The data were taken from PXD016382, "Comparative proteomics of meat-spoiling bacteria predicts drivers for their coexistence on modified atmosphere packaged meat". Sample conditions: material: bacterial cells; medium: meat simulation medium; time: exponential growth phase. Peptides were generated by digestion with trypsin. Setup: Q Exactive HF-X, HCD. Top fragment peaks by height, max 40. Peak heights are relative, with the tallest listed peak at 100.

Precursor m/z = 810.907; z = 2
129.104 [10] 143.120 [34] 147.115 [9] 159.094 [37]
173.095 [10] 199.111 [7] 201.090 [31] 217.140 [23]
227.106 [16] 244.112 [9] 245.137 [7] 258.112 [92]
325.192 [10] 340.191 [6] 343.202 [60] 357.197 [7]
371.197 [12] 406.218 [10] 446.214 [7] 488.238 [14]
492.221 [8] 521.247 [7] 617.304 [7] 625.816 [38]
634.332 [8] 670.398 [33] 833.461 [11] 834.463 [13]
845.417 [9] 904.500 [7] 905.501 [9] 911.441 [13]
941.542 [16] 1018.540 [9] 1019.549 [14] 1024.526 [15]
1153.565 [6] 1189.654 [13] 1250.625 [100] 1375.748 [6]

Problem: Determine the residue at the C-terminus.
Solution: K (lysine).

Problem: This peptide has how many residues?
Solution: 15 residues.

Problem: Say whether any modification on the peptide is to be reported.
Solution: Nope.

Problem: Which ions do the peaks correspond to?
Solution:
ion	m/z
y1	147.115
y4	406.218
y5	521.247
y6	634.332
y8	911.441
y9	1024.526
y10	1153.565
y11	1250.625
y11²⁺	625.816
b2	201.090
b3	258.112
b4	371.197
y1-H2O	129.104
y6-NH3	617.304
a2	173.095
a4	343.202
int PE-CO	199.111
int PE	227.106
int IPE	340.191

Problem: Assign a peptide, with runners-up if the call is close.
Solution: AEGIPEINYLDGMAK
Probability correct: 90%
Close rivals: none

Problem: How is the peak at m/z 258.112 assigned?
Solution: m/z 258.112 is assigned as b3, that is, the first 3 residues (AEG), charge 1+.

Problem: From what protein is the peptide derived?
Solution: Methionine--tRNA ligase (metG, A0AB35FXN5, Leuconostoc gelidum), residues 96 to 110; number of other genes with the same peptide: 1.